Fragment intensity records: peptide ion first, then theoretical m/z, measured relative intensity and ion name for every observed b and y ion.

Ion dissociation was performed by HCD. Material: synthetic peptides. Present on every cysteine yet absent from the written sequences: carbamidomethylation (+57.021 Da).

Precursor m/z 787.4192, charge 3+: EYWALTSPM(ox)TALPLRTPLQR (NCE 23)
293.113[5] [b2] 479.193[8] [b3] 490.804[1] [y8++]
550.230[14] [b4] 663.314[11] [b5] 755.432[40] [y13++]
764.361[5] [b6] 798.948[52] [y14++] 849.472[100] [y15++]
851.393[1] [b7] 906.014[49] [y16++] 941.533[35] [y17++]
1034.572[16] [y18++]

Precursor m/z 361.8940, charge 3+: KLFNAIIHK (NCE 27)
147.113[11] [y1] 199.132[8] [y3++] 242.186[5] [b2]
252.152[11] [b4++] 255.674[6] [y4++] 284.172[61] [y2]
287.671[2] [b5++] 291.192[5] [y5++] 348.214[2] [y6++]
389.255[13] [b3] 397.256[100] [y3] 421.748[5] [y7++]
478.290[7] [y8++] 503.298[20] [b4] 510.340[36] [y4]
574.335[53] [b5] 581.377[17] [y5] 687.419[4] [b6]
695.420[13] [y6] 800.503[1] [b7] 842.488[4] [y7]

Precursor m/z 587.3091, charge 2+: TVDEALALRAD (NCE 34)
134.045[2] [y1] 201.123[44] [b2] 316.150[11] [b3]
361.183[11] [y3] 474.267[16] [y4] 516.230[4] [b5]
545.304[40] [y5] 658.388[36] [y6] 729.425[37] [y7]
858.468[23] [y8] 973.495[100] [y9]

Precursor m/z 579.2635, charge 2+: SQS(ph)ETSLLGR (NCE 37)
175.119[63] [y1] 216.098[57] [b2] 232.140[66] [y2]
345.224[50] [y3] 458.309[33] [y4] 545.341[84] [y5]
646.388[100] [y6] 775.431[72] [y7] 942.429[15] [y8]

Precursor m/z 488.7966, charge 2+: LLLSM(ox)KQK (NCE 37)
147.113[22] [y1] 227.175[100] [b2] 275.171[21] [y2]
319.171[9] [y5++] 340.259[2] [b3] 375.713[24] [y6++]
403.266[29] [y3] 432.255[15] [y7++] 550.302[16] [y4]
574.327[14] [b5] 637.334[93] [y5] 750.418[94] [y6]
863.502[16] [y7]

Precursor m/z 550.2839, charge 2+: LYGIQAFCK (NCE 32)
147.113[7] [y1] 277.155[36] [b2] 307.143[51] [y2]
334.176[42] [b3] 383.699[2] [y6++] 454.212[33] [y3]
493.742[5] [y8++] 525.249[35] [y4] 653.308[28] [y5]
766.392[9] [y6] 823.413[100] [y7] 986.476[24] [y8]

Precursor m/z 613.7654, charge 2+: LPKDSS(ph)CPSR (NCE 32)
175.119[19] [y1] 211.144[13] [b2] 339.239[11] [b3]
359.204[10] [y3] 454.266[10] [b4] 508.697[19] [y8++]
519.234[17] [y4] 557.223[100] [y9++] 773.265[6] [y6]
888.292[17] [y7] 1016.387[19] [y8]

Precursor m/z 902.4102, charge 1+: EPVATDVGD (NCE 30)
191.066[9] [y2] 227.103[20] [b2] 290.135[35] [y3]
326.171[28] [b3] 397.208[57] [b4] 405.162[17] [y4]
498.256[26] [b5] 506.209[19] [y5] 613.283[100] [b6]
712.351[65] [b7] 773.368[15] [y8]

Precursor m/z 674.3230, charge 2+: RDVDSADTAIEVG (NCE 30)
175.108[21] [y2] 304.150[5] [y3] 430.691[20] [b8++]
466.209[35] [b9++] 486.231[7] [b4] 522.751[16] [b10++]
573.263[4] [b5] 587.273[7] [b11++] 644.300[6] [b6]
759.327[15] [b7] 860.374[15] [b8] 931.412[100] [b9]
1044.496[36] [b10] 1173.538[61] [b11]

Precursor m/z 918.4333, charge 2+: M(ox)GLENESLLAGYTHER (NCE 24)
175.119[14] [y1] 205.064[20] [b2] 304.162[11] [y2]
318.148[43] [b3] 441.220[14] [y3] 447.191[26] [b4]
542.268[31] [y4] 561.234[11] [b5] 690.276[34] [b6]
759.863[14] [y13++] 762.353[100] [y6] 777.308[11] [b7]
816.405[23] [y14++] 833.390[100] [y7] 890.392[17] [b8]
946.474[69] [y8] 1003.477[11] [b9] 1059.558[34] [y9]
1074.514[14] [b10] 1146.590[89] [y10] 1275.633[37] [y11]
1389.676[49] [y12] 1518.718[49] [y13] 1532.705[14] [b14]

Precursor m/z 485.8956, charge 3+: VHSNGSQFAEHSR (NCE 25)
237.135[45] [b2] 262.151[5] [y2] 300.148[5] [y5++]
355.664[5] [b7++] 373.683[10] [y6++] 399.210[15] [y3]
429.199[10] [b8++] 509.739[5] [y9++] 528.253[15] [y4]
566.760[5] [y10++] 582.263[10] [b6] 599.290[30] [y5]
610.276[100] [y11++] 678.806[10] [y12++] 710.322[20] [b7]
746.358[25] [y6] 857.390[5] [b8]